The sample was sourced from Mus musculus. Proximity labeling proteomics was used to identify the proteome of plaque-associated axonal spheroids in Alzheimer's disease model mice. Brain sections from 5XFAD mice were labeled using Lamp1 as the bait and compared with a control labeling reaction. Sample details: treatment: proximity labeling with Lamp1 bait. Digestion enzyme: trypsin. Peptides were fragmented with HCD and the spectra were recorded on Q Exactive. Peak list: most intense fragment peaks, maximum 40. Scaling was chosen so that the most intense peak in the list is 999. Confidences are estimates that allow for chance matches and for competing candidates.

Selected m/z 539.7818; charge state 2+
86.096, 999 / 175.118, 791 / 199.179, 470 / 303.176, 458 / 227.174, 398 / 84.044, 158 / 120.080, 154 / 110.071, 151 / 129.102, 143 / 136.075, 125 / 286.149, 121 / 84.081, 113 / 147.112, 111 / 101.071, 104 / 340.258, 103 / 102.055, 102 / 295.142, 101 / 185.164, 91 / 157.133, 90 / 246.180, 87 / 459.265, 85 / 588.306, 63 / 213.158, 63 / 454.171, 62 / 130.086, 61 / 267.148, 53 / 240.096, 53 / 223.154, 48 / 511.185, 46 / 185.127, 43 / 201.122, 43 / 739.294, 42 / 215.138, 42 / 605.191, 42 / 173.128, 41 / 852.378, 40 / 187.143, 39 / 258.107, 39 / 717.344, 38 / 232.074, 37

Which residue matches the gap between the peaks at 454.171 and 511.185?
The spacing comes out at 57.014. That corresponds to glycine (G), residue mass 57.021.

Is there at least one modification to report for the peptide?
Yes, namely trioxidation on C7.

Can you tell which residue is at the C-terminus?
The residue is arginine (R).

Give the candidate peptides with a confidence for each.
1) LIIVEGC(triox)QR (90%)

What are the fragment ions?
- 84.044: Imm-E-H2O
- 86.096: Imm-L/I
- 101.071: Imm-Q
- 102.055: Imm-E
- 175.118: y1
- 185.164: int IV-CO
- 199.179: a2
- 213.158: int IV
- 227.174: b2
- 286.149: y2-NH3
- 303.176: y2
- 340.258: b3
- 454.171: y3
- 511.185: y4
- 739.294: y6
- 852.378: y7

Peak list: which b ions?
b2 and b3.